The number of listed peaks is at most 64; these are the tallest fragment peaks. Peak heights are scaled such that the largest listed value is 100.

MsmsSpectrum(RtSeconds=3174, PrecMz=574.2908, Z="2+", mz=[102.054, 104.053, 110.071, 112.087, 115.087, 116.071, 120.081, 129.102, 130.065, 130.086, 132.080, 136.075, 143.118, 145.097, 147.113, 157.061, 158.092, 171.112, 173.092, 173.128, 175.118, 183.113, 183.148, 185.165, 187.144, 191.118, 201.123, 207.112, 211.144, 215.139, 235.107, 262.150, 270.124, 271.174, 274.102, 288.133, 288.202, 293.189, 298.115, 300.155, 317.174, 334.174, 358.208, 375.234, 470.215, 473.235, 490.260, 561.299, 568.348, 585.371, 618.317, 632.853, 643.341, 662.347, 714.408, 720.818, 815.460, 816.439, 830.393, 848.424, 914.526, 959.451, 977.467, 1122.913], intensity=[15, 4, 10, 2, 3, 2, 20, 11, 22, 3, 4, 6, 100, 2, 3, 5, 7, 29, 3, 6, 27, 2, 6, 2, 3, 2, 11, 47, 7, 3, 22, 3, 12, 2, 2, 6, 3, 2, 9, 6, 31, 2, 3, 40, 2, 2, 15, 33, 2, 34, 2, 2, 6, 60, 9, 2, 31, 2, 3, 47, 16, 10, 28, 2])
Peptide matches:
1. GIEWTADSLR | confident, 99%
PTMs: none | Elemental formula: C50H78N14O17 | Calculated mass: 1146.5669 Da | Error: +0.1 ppm | Intensity explained: 58% | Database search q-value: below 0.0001 | Precursor neutral mass: 1146.567 Da | Order not shown by the fragments: G1-I2
Labelled peaks: imm E 102.054 | imm R-NH3 112.087 | a2 143.118 | int(TA-CO) 145.097 | y1-NH3 158.092 | b2 171.112 | int(TA) 173.092 | int(SL-CO) 173.128 | y1 175.118 | int(SL-H2O) 183.113 | int(SL) 201.123 | int(WT-H2O) 270.124 | y2-NH3 271.174 | int(ADS) 274.102 | int(WT) 288.133 | y2 288.202 | b3 300.155 | y3-NH3 358.208 | y3 375.234 | y4-NH3 473.235 | y4 490.260 | y5 561.299 | y6 662.347 | y7 848.424 | y8-H2O 959.451 | y8 977.467
Apparently also in the isolation window: SFVTEPLISR (2+, m/z 574.82): b2 235.107 | y2 262.150 | b3 334.174 | y5 585.371 | y6 714.408 | y7 815.460 | y8 914.526

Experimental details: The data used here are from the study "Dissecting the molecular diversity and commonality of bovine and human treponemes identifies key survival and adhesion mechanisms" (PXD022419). Sample conditions: material: cell pellet. The protein sample was treated with trypsin for digestion. MS/MS acquired on Q Exactive.